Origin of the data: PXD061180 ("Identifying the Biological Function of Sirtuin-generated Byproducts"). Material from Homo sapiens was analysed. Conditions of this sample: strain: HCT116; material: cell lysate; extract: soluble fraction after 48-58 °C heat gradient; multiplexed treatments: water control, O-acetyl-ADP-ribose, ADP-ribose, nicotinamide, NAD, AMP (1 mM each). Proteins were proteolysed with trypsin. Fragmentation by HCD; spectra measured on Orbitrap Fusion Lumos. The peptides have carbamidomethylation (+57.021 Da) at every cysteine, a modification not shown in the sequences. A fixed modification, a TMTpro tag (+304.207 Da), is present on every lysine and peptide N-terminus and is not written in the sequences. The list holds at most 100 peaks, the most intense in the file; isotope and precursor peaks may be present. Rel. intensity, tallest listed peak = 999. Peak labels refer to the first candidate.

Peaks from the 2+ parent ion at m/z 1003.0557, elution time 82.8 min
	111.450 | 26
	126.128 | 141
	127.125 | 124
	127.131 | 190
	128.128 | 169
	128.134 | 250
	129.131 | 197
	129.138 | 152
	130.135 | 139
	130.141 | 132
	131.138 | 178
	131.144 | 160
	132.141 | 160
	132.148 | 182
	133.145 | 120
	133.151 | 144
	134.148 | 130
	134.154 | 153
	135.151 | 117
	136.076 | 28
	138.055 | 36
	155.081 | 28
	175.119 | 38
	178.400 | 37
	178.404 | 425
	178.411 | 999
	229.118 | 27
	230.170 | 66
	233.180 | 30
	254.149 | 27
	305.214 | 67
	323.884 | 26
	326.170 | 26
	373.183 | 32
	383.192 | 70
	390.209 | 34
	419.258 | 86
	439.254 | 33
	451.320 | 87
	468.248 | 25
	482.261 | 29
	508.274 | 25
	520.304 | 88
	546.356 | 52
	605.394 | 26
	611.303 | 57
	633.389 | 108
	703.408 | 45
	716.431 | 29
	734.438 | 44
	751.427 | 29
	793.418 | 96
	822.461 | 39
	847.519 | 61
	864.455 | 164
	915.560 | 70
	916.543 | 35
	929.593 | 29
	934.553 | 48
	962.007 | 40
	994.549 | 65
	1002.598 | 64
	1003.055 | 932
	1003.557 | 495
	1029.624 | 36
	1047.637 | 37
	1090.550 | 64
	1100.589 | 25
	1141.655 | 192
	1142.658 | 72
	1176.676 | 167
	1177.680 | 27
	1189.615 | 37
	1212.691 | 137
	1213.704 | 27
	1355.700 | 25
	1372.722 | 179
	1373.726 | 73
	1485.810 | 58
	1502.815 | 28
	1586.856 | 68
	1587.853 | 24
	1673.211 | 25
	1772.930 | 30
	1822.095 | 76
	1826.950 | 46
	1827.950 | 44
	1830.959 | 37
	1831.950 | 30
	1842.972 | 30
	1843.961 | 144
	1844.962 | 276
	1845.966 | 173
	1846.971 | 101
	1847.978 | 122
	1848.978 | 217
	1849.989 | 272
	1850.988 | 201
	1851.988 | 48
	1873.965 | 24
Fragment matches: 126.13 reporter ion | 127.13 reporter ion | 127.13 reporter ion | 128.13 reporter ion | 128.13 reporter ion | 129.13 reporter ion | 129.14 reporter ion | 130.14 reporter ion | 130.14 reporter ion | 131.14 reporter ion | 131.14 reporter ion | 132.14 reporter ion | 132.15 reporter ion | 133.15 reporter ion | 133.15 reporter ion | 134.15 reporter ion | 134.15 reporter ion | 135.15 reporter ion | 175.12 y1 | 305.21 whole tag | 326.17 int(PEV) | 373.18 y3-NH3 | 390.21 y3 | 419.26 b1 | 439.25 int(PEVI) | 520.30 b2 | 605.39 a3 | 633.39 b3 | 703.41 y6 | 793.42 b4 | 864.46 b5 | 915.56 y8 | 994.55 precursor-NH3²⁺ | 1003.06 precursor²⁺ | 1003.56 precursor²⁺ iso1 | 1090.55 b7 | 1141.66 y10 | 1142.66 y10 iso1 | 1189.62 b8 | 1212.69 y11 | 1213.70 y11 iso1 | 1355.70 y12-NH3 | 1372.72 y12 | 1373.73 y12 iso1 | 1485.81 y13 | 1502.82 b11 | 1586.86 y14 | 1587.85 y14 iso1
Assignment: NTLCAPEVISLINTR (99%)
Modifications: only the fixed ones
Chemical formula: C80[13C]7H150N22[15N]2O27S
Calculated monoisotopic mass: 2004.0999 Da
Error: -1.5 ppm
Matched intensity: 57%
Backbone bonds with an ion: 11 of 14
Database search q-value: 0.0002
From protein: FAS-associated factor 2 (FAF2, Q96CS3)
Position in protein: 191-205
Organism: Homo sapiens
Neutral mass: 2004.097 Da